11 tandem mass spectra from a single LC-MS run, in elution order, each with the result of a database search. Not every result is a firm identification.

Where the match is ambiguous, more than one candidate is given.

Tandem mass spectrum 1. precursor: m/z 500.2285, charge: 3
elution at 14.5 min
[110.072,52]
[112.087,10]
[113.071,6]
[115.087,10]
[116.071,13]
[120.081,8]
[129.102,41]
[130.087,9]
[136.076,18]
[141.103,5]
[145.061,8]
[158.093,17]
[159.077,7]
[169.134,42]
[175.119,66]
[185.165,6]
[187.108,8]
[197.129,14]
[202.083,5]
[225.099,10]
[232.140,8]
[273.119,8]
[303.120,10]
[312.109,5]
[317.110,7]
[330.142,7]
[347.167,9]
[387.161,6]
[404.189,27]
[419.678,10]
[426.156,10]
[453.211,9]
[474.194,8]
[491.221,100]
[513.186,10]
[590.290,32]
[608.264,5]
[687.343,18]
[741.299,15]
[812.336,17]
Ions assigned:
  491.221 y5
  175.119 y1
  110.072 imm H
  169.134 int. PV-CO
  590.290 y6
  404.189 y4
  687.343 y7
  158.093 y1-NH3
  812.336 b7
  741.299 b6
  197.129 int. PV
  426.156 b3
  225.099 int. HS
  513.186 b4
  112.087 imm R-NH3
  347.167 y3
  453.211 int. HSID
  187.108 int. VS
  474.194 y5-NH3
  145.061 int. SG
  273.119 y2-NH3
  317.110 int. SGGD
  330.142 y3-NH3
  387.161 y4-NH3
  608.264 b5-H2O
  202.083 int. SGG
Best candidate: NC[Propionamide]HSIDAPVSGGDR 0.70; none of these 0.30
Neutral mass: 1497.664 Da

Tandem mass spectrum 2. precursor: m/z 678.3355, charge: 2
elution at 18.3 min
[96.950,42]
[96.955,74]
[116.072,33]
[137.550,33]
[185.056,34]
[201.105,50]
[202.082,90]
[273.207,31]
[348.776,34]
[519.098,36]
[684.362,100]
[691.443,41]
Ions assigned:
  684.362 y6
  202.082 b2
  185.056 b2-NH3
Best candidate: SNEPMLPPQSQK 0.60; none of these 0.40
Neutral mass: 1354.656 Da

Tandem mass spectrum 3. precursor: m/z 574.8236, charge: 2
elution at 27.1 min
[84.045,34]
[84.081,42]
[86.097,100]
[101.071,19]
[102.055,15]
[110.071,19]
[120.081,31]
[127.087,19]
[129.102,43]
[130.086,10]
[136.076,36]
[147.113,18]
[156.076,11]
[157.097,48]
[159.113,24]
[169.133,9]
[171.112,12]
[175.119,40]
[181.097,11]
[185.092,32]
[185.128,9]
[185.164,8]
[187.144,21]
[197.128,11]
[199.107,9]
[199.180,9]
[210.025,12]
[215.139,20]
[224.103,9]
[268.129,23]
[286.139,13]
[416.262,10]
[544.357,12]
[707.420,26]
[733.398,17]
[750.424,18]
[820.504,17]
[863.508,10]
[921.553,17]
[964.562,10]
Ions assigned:
  86.097 imm L/I
  157.097 a2
  175.119 y1
  136.076 imm Y
  84.045 imm Q-NH3
  185.092 b2
  268.129 b3-H2O
  187.144 int. TL-CO
  215.139 int. TL
  101.071 imm Q
  750.424 y5
  286.139 b3
  171.112 int. PT-CO
  197.128 int. TL-H2O
  181.097 int. PT-H2O
  964.562 y7
  863.508 y6
  416.262 y3
  199.107 int. PT
Best candidate: SPTLYK[Carbamyl]QLR 0.25; none of these 0.75
Neutral mass: 1147.633 Da

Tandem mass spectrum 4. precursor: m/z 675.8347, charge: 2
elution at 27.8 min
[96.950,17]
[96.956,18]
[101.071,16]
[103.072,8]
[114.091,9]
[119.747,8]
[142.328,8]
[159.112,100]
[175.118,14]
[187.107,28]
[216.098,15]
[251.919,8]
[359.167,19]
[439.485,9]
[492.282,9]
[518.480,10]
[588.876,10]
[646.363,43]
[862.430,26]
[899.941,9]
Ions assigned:
  159.112 a2
  646.363 y5
  187.107 b2
  862.430 y7
  101.071 imm Q
  216.098 int. SQ
  175.118 y1
Best candidate: SVSSQSEPFNLR 0.80; none of these 0.20
Neutral mass: 1349.655 Da

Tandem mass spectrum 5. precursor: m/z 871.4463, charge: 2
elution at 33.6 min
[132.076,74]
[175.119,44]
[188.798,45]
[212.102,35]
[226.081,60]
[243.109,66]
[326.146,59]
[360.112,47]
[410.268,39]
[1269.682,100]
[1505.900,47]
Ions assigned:
  1269.682 y14
  243.109 b2
  226.081 b2-NH3
  326.146 b3-H2O
  175.119 y1
  212.102 int. PGG
Best candidate: NQTEPGGLGAIAQSAATR 0.60; none of these 0.40
Neutral mass: 1740.878 Da

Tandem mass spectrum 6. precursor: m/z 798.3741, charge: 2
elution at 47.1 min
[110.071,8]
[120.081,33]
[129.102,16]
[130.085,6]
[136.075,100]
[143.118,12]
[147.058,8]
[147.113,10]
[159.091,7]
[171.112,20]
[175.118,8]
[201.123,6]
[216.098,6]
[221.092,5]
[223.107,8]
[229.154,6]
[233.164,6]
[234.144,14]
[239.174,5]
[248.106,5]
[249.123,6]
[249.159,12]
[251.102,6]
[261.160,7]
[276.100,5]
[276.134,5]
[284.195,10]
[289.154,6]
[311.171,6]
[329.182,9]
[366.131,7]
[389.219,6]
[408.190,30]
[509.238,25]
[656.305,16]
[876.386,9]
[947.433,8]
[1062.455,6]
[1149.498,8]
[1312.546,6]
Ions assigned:
  136.075 imm Y
  120.081 imm F
  408.190 y3
  509.238 y4
  171.112 b2
  129.102 y1-H2O
  656.305 y5
  234.144 y2
  143.118 a2
  284.195 b3
  147.113 y1
  876.386 y7
  223.107 int. YS-CO
  947.433 y8
  366.131 int. YSD
  130.085 y1-NH3
  251.102 int. YS
  249.123 int. FT
  1062.455 y9
  1312.546 y11
  248.106 int. TC[Propionamide]-CO
  221.092 int. GY
  276.100 int. TC[Propionamide]
Best candidate: LGIYSDAGYFTC[Propionamide]SK 0.90
Chemical formula: C72H106N16O23S
Explained intensity: 75%
Backbone bonds with an ion: 10 of 13
Neutral mass: 1594.734 Da

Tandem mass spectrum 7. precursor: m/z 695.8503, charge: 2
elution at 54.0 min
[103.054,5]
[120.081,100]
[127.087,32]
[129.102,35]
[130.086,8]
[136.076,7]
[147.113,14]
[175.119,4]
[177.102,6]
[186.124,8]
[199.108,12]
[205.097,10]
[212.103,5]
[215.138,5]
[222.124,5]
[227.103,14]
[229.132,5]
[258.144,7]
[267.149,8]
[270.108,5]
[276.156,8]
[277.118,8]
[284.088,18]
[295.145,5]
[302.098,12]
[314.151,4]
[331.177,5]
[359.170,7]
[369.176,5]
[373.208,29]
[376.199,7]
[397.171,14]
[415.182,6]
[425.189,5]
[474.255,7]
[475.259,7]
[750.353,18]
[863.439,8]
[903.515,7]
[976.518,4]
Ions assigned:
  750.353 y6
  284.088 b3-H2O
  397.171 b4-H2O
  302.098 b3
  863.439 y7
  136.076 imm Y
  359.170 y3-NH3
  376.199 y3
  258.144 int. GSL
  415.182 b4
  175.119 y1
  976.518 y8
Best candidate: [Formyl]-EGSLLLPNYNSR 0.90
Chemical formula: C60H95N17O21
Explained intensity: 23%
Backbone bonds with an ion: 6 of 11
Neutral mass: 1389.686 Da

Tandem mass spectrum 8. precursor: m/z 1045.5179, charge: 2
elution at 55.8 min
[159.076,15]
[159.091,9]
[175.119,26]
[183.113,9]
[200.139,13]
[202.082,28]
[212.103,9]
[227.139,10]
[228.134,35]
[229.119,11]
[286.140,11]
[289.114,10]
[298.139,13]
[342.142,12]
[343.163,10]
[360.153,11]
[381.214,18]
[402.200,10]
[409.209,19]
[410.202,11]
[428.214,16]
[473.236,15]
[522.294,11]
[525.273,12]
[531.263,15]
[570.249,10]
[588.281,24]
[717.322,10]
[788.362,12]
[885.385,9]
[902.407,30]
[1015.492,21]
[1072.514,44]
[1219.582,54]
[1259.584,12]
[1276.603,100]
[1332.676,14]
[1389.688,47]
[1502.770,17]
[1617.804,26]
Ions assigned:
  1276.603 y11
  1219.582 y10
  1389.688 y12
  1072.514 y9
  228.134 int. NL
  902.407 y7
  202.082 int. SN
  1617.804 y14
  175.119 y1
  1015.492 y8
  1502.770 y13
  473.236 b5
  531.263 y4
  159.076 b2
  200.139 int. NL-CO
  788.362 y6
  1259.584 y11-NH3
  342.142 b4-H2O
  229.119 int. LD
  360.153 b4
  343.163 int. NLD
  570.249 b6-H2O
  717.322 y5
  289.114 int. SSN
  402.200 int. SSNL
  885.385 y7-NH3
Best candidate: ASSNLDLLGFGINAE[Carbamidomethyl]NNQR 0.70; none of these 0.30
Neutral mass: 2089.021 Da

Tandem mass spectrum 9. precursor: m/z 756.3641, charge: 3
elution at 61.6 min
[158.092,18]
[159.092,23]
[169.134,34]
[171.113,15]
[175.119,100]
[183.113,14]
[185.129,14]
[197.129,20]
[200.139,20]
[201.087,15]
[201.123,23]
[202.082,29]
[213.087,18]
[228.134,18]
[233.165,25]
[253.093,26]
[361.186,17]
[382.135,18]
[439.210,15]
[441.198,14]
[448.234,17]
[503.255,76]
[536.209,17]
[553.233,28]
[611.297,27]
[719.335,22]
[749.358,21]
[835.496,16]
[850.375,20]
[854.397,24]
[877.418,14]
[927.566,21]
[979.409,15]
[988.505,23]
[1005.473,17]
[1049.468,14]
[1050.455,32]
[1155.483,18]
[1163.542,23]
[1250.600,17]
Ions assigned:
  175.119 y1
  503.255 y5
  1050.455 y10
  253.093 b2
  1163.542 y11
  719.335 y7
  749.358 b6
  200.139 int. QV-CO
  850.375 y8
  228.134 int. QV
  158.092 y1-NH3
  1005.473 b8
  201.087 int. AE
  979.409 y9
  439.210 b7 2+
  185.129 int. IA
  877.418 b7
Best candidate: DHDK[Carbamyl]PIQQVIAEMTDGGVDR 0.85; none of these 0.15
Chemical formula: C93H151N29O35S
Explained intensity: 50%
Backbone bonds with an ion: 11 of 19
Neutral mass: 2266.070 Da

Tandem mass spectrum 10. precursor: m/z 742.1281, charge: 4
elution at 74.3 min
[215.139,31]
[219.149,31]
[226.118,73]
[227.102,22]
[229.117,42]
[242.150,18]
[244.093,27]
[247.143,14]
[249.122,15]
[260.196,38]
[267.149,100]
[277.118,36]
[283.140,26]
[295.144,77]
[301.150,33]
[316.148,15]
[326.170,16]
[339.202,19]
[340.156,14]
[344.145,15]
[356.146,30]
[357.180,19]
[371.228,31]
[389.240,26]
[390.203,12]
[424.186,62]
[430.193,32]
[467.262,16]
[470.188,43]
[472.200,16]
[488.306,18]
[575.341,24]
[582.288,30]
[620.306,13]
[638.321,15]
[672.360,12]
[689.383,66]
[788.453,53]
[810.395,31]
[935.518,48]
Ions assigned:
  267.149 a2
  295.144 b2
  226.118 int. PQ
  689.383 y6
  424.186 b3
  788.453 y7
  935.518 y8
  470.188 int. PEEN
  229.117 int. DL
  260.196 y2
  277.118 int. FE
  301.150 int. VNS
  430.193 int. NSVE
  219.149 int. FV-CO
  371.228 y3-H2O
  215.139 int. IT
  582.288 int. PQLQD
  356.146 int. PEE
  244.093 int. EN
  283.140 int. VNS-H2O
  389.240 y3
  575.341 y5
  227.102 int. PE
  357.180 int. LQD
  339.202 int. PQL
  488.306 y4
  242.150 int. QL
  472.200 int. QDLD
  467.262 int. PQLQ
  316.148 int. SVE
  638.321 b5
  249.122 int. FE-CO
  344.145 int. DLD
  247.143 int. FV
  620.306 b5-H2O
  390.203 int. FEI
  672.360 y6-NH3
Best candidate: FFEITPEENPQLQDLDIFVNSVEIK selected as M+1 0.90
Chemical formula: C136H206N30O44
Explained intensity: 95%
Backbone bonds with an ion: 10 of 24
Neutral mass: 2964.483 Da (M+1 peak)

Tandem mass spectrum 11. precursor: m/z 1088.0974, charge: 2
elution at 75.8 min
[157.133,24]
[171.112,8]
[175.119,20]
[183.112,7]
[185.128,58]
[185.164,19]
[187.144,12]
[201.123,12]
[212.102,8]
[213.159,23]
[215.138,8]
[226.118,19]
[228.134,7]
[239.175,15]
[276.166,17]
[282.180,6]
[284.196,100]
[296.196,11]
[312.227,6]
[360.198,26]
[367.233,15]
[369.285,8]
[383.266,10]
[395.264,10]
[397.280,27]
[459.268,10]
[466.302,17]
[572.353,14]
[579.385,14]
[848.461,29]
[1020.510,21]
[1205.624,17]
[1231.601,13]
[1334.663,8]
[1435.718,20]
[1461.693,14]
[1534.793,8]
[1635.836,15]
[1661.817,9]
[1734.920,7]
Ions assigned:
  284.196 b3
  185.128 b2
  397.280 b4
  157.133 a2
  175.119 y1
  1461.693 y13-NH3
  579.385 b6-H2O
  1661.817 y15-NH3
  369.285 a4
  312.227 int. VIV
Best candidate: AIVIVTVNEGKGDFELVSQR selected as M+1 0.60; none of these 0.40
Neutral mass: 2174.180 Da (M+1 peak)

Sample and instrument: The enzyme used for digestion was trypsin. Fragmented using HCD.